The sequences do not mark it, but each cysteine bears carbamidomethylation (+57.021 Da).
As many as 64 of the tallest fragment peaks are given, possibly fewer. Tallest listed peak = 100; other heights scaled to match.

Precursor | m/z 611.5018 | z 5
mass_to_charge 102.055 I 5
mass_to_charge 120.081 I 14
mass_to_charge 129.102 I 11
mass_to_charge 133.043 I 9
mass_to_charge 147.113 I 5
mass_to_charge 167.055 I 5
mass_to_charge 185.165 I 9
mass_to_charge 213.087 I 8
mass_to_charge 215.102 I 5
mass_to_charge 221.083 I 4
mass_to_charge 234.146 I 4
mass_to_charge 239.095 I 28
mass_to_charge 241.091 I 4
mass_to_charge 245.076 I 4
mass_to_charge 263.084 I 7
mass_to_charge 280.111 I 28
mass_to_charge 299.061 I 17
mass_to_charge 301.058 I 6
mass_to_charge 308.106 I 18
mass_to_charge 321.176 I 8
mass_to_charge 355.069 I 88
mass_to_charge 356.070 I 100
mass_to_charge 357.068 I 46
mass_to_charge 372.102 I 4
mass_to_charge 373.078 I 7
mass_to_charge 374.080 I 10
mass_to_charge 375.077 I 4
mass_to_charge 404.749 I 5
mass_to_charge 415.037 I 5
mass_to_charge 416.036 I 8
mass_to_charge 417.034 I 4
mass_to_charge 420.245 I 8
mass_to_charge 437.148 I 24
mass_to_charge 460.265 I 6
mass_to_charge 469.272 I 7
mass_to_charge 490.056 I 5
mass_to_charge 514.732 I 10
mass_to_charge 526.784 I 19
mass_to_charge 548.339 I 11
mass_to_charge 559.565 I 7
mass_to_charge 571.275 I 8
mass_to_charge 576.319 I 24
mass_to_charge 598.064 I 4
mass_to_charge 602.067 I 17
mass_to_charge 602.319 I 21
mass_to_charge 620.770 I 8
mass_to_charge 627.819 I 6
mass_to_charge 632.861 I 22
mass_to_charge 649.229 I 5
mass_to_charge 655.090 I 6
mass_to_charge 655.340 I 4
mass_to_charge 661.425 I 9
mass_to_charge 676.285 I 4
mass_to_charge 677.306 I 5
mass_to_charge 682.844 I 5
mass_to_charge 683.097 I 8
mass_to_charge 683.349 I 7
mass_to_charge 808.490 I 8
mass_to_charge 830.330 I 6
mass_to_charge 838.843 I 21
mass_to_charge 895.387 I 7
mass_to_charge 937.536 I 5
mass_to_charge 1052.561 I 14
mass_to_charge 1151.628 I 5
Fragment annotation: y1 (147.113), y2 (234.146), y3 (321.176), y4 (420.245), y5 (548.339), y6 (661.425), y7 (808.490), y7^2+ (404.749), y8 (937.536), y8^2+ (469.272), y9 (1052.561), y9^2+ (526.784), y10 (1151.628), y10^2+ (576.319), y11^2+ (632.861), b2 (308.106), b3 (437.148), b5 (649.229), b14^2+ (838.843), b14^3+ (559.565), b15^2+ (895.387), y1-H2O (129.102), y8-H2O^2+ (460.265), b14-NH3^2+ (830.330), a1 (133.043), a2 (280.111), imm. E (102.055), imm. F (120.081)
Sequences that fit: {"CFEPDPDKRACANDLLVDEFLKVSSK": "99%"}
Mods: only the fixed ones; Elemental formula: C132H209N35O44S2; Explained intensity: 39%; Backbone bonds with an ion: 15 of 25; Order not fixed by the main ion series: C1-F2, P4-D5, P6-D14

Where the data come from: The specimen is from Homo sapiens. The digestion used trypsin. Frag. method: HCD.